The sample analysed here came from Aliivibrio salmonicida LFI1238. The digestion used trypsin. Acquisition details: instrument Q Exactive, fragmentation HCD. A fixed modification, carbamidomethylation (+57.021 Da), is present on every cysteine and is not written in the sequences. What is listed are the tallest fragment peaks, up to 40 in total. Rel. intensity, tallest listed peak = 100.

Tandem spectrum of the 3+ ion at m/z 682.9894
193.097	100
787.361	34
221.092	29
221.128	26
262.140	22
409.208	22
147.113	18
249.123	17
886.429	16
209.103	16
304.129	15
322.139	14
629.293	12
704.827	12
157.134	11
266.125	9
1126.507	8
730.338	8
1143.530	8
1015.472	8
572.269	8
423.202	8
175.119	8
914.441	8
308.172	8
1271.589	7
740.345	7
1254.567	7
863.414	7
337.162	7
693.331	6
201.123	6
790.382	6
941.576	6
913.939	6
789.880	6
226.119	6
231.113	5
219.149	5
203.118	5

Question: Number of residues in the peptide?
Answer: The peptide has 18 residues.

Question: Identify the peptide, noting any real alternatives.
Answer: GYTFVAHQQEVGTGYFDK
Certainty: 99%

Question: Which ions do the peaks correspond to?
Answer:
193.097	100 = a2
787.361	34 = y7
221.092	29 = b2
221.128	26 = TF-CO internal
262.140	22 = y2
409.208	22 = y3
147.113	18 = y1
249.123	17 = TF internal
886.429	16 = y8
209.103	16 = AH internal
304.129	15 = b3-H2O
322.139	14 = b3
629.293	12 = y5
704.827	12 = y12^2
157.134	11 = unknown
266.125	9 = HQ internal
1126.507	8 = y10-NH3
730.338	8 = y6
1143.530	8 = y10
1015.472	8 = y9
572.269	8 = y4
423.202	8 = unknown
175.119	8 = unknown
914.441	8 = y16^2+i
308.172	8 = VAH internal
1271.589	7 = y11
740.345	7 = y13^2
1254.567	7 = y11-NH3
863.414	7 = y15^2
337.162	7 = AHQ internal
693.331	6 = unknown
201.123	6 = unknown
790.382	6 = y14^2+i
941.576	6 = unknown
913.939	6 = y16^2
789.880	6 = y14^2
226.119	6 = unknown
231.113	5 = TF-H2O internal
219.149	5 = unknown
203.118	5 = unknown

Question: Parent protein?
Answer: Isocitrate lyase (aceA, B6EK68), residues 397 to 414.

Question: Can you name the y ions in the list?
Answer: y1, y2, y3, y4, y5, y6, y7, y8, y9, y10, y11, y12, y13, y14, y15 and y16.